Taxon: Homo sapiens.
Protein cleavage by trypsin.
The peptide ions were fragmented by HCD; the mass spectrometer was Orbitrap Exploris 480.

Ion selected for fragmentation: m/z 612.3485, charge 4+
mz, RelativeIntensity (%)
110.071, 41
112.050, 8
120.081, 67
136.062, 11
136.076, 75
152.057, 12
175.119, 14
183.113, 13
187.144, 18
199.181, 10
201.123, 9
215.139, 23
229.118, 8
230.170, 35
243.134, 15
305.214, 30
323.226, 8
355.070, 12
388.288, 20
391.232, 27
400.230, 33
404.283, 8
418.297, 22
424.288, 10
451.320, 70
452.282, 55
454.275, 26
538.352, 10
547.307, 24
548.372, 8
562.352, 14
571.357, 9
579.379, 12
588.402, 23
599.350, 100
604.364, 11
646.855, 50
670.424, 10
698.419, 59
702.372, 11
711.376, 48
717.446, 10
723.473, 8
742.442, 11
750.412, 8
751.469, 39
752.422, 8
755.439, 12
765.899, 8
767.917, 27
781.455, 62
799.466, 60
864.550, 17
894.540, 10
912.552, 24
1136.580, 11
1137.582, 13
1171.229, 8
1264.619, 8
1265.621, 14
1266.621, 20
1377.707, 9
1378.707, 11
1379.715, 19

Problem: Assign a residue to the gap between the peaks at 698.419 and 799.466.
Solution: The observed gap, 101.047, agrees with the residue mass of threonine (T), 101.048.

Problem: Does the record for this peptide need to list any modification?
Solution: Yes, namely a TMTpro tag on the N-terminus and a TMTpro tag on K15.

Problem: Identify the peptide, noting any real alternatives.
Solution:
- [TMTpro]-FFVTLLEAQADYHRK[TMTpro]	near certain, 99%

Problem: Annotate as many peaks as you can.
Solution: 110.071 -> Imm-H | 120.081 -> Imm-F | 136.076 -> Imm-Y | 183.113 -> internal VT-H2O | 187.144 -> internal TL-CO | 201.123 -> internal VT | 215.139 -> internal TL | 243.134 -> internal LE | 305.214 -> whole tag | 424.288 -> a1+ | 451.320 -> y1+ | 452.282 -> b1+ | 454.275 -> y4++ | 547.307 -> y6++ | 571.357 -> a2+ | 599.350 -> b2+ | 646.855 -> y8++ | 670.424 -> a3+ | 698.419 -> b3+ | 702.372 -> y9-H2O++ | 711.376 -> y9++ | 767.917 -> y10++ | 781.455 -> b4-H2O+ | 799.466 -> b4+ | 894.540 -> b5-H2O+ | 912.552 -> b5+

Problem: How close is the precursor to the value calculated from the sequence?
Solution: The calculated value is m/z 612.3489, and the resulting error is -0.7 ppm.

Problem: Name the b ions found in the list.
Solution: b1, b2, b3, b4 and b5.

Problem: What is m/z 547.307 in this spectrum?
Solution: The ion at m/z 547.307 is y6++, corresponding to the last 6 residues (ADYHRK), charge 2+.